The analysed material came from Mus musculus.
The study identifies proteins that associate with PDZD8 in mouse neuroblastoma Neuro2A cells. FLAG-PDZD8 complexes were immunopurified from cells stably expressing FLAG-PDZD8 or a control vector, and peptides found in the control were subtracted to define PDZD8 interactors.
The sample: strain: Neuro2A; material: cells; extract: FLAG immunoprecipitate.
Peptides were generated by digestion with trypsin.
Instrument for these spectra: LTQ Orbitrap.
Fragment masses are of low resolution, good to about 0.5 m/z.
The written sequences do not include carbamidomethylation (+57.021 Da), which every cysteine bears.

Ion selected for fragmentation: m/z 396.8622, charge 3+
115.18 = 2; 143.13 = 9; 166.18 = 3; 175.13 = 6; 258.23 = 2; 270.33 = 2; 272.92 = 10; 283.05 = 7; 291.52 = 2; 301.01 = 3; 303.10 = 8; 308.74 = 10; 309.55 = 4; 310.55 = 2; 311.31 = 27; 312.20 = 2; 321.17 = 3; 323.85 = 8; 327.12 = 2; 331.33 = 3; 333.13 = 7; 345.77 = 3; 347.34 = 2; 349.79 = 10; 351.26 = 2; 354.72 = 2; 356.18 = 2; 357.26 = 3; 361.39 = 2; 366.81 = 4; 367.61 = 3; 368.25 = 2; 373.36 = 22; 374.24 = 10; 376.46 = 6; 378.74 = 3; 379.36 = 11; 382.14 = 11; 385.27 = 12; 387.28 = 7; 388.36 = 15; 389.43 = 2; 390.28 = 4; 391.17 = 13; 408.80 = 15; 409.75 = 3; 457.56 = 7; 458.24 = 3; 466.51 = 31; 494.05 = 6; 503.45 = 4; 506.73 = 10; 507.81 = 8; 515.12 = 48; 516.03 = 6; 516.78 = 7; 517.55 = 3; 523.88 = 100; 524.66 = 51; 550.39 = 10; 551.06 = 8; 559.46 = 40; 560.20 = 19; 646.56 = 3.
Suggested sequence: AADDAERERR (confidence 0.99)
Monoisotopic mass: 1187.5643 Da | Matched intensity: 47% | Bonds covered: 7 of 9 | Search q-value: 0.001 | Protein match: Casein kinase I isoform delta (Csnk1d, Q9DC28) | Protein positions: 300-309 | Precursor neutral mass: 1187.565 Da | Stretches of unproven order: A5-E6, R7-E8
What each peak is:
- y1, 175.13
- y2, 331.33
- y4 2+, 308.74
- y6 2+, 408.80
- y6 3+, 272.92
- y7 2+, 466.51
- y7 3+, 311.31
- y8 2+, 523.88
- y8 3+, 349.79
- y9 2+, 559.46
- b2, 143.13
- b3, 258.23
- y9-H2O 2+, 550.39
- y5 2+ or y9 3+, 373.36
- precursor-H2O 3+, 391.17